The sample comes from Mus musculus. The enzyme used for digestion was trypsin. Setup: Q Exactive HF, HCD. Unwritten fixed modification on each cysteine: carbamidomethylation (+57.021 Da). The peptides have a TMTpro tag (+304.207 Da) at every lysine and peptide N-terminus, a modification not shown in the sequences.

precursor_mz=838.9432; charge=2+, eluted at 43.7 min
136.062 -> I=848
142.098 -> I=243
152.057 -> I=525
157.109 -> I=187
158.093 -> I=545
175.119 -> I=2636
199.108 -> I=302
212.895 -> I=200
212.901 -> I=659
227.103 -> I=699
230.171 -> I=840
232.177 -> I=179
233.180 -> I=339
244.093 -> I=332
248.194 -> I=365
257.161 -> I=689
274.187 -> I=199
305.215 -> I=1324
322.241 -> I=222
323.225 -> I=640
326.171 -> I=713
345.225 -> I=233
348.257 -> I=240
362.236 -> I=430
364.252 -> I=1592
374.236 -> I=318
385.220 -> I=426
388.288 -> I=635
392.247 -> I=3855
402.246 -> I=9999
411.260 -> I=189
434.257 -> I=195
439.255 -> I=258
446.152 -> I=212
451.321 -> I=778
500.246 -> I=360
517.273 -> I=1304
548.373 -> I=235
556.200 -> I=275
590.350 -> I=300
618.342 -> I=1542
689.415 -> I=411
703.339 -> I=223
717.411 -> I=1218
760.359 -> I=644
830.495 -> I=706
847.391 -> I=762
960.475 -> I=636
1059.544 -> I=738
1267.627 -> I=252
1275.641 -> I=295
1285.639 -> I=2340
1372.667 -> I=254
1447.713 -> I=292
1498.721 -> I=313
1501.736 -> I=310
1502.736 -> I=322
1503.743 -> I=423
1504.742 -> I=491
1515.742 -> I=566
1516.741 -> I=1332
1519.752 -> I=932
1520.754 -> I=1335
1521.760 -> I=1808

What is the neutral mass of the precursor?
From (m/z − 1.00728) × 2 we get 1675.872 Da.

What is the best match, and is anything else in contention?
SPEVLSGGEDGAVR
Match probability: 0.99
Next best: n/a

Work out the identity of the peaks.
175.119 y1; 274.187 y2; 345.225 y3; 402.246 y4; 517.273 y5; 703.339 y7; 760.359 y8; 847.391 y9; 960.475 y10; 1059.544 y11; 1285.639 y13; 392.247 b1; 618.342 b3; 717.411 b4; 830.495 b5; 1275.641 b10; 157.109 y1-H2O; 158.093 y1-NH3; 257.161 y2-NH3; 385.220 y4-NH3; 500.246 y5-NH3; 1267.627 y13-H2O; 364.252 a1; 590.350 a3; 689.415 a4; 199.108 PE-CO internal; 227.103 PE internal; 244.093 GGE internal; 326.171 PEV internal; 439.255 PEVL internal; 305.215 whole tag

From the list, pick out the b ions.
b1, b3, b4, b5 and b10.